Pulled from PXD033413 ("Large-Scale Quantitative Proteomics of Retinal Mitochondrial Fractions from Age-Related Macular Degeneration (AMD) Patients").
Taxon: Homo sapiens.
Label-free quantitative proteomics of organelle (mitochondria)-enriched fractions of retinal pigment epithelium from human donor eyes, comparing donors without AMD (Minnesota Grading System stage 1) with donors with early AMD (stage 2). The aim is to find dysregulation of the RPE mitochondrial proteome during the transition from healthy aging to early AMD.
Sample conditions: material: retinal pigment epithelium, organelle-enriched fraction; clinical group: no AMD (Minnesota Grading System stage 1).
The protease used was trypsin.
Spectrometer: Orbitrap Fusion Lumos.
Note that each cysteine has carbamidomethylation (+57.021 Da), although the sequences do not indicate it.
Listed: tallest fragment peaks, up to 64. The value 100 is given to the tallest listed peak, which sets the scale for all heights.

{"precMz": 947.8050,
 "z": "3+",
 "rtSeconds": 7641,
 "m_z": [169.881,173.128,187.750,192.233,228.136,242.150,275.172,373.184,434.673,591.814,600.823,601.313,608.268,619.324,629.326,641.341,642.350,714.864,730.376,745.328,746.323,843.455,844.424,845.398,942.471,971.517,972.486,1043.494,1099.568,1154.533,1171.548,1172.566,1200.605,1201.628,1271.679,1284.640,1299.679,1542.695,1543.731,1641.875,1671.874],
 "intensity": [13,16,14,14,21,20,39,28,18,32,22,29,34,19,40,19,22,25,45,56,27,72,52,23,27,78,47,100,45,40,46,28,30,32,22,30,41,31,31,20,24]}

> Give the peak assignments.
275.172 is y3 +GAK | 608.268 is y6 +SMD | 745.328 is y7 +H | 1043.494 is y10 +AQV | 1171.548 is y11 +Q | 1284.640 is y12 +L | 1542.695 is y14 +EE | 629.326 is b5 | 730.376 is b6 +T | 843.455 is b7 +L | 971.517 is b8 +Q | 1099.568 is b9 +Q | 1200.605 is b10 +T | 600.823 is b10 2+ | 1299.679 is b11 +V | 714.864 is b12 2+ +E | 1154.533 is y11-NH3 | 591.814 is b10-H2O 2+ | 641.341 is b11-H2O 2+ | 228.136 is internal QV | 242.150 is internal LQ

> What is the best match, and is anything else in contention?
TRELETLQQTVEELQAQVHSMDGAK
Certainty: 0.99
Could also be: none in contention

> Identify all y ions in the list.
y3, y6, y7, y10, y11, y12 and y14.

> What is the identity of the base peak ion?
The signal at m/z 1043.494 corresponds to y10, namely the last 10 residues (AQVHSMDGAK), charge 1+.